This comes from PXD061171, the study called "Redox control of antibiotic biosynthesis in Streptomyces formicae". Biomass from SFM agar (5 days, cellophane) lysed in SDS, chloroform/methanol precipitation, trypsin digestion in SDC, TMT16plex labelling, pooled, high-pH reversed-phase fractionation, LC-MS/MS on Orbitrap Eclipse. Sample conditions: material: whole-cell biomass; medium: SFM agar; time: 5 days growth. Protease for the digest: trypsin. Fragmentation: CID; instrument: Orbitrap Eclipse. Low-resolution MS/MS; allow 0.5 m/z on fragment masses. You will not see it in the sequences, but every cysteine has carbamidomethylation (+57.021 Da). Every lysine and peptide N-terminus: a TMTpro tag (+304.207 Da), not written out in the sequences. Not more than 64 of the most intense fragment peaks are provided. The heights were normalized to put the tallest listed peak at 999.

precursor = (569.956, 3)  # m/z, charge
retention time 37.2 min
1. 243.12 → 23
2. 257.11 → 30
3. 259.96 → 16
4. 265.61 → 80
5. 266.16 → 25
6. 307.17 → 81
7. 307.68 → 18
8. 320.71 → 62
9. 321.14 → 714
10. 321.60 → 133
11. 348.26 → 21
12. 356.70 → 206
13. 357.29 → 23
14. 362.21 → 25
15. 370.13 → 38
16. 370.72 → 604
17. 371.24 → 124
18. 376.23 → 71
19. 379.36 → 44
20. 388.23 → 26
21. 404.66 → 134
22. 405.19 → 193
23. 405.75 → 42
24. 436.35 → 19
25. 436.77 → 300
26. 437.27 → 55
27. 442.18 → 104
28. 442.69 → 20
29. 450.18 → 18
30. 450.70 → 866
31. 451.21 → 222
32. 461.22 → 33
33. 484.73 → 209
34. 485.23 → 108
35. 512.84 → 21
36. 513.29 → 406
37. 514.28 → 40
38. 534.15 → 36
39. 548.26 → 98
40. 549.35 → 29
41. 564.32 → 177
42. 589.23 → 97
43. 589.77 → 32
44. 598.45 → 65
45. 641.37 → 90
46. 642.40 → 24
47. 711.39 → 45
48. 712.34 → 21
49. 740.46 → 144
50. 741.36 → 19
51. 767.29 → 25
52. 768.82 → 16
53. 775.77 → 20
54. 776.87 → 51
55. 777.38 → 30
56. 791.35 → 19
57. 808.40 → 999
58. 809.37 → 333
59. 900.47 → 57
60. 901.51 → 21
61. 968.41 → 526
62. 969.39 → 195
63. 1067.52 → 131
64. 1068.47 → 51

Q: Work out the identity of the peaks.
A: [(461.22, "y4"), (548.26, "y5 +S"), (711.39, "y6 +Y"), (808.40, "y7 +P"), (405.19, "y7++"), (968.41, "y8 +C"), (484.73, "y8++"), (1067.52, "y9 +V"), (598.45, "y10++ +Q"), (376.23, "b1 +A"), (513.29, "b2 +H"), (641.37, "b3 +Q"), (321.14, "b3++"), (740.46, "b4 +V"), (370.72, "b4++"), (900.47, "b5 +C"), (450.70, "b5++"), (767.29, "b11++"), (589.23, "y10-H2O++"), (348.26, "a1"), (564.32, "parent-H2O+++"), (514.28, "b2 13C"), (549.35, "y5 13C"), (642.40, "b3 13C"), (712.34, "y6 13C"), (741.36, "b4 13C"), (809.37, "y7 13C"), (901.51, "b5 13C"), (969.39, "y8 13C"), (1068.47, "y9 13C")]

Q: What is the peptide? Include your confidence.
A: {"AHQVCPYSNATR": "99%"}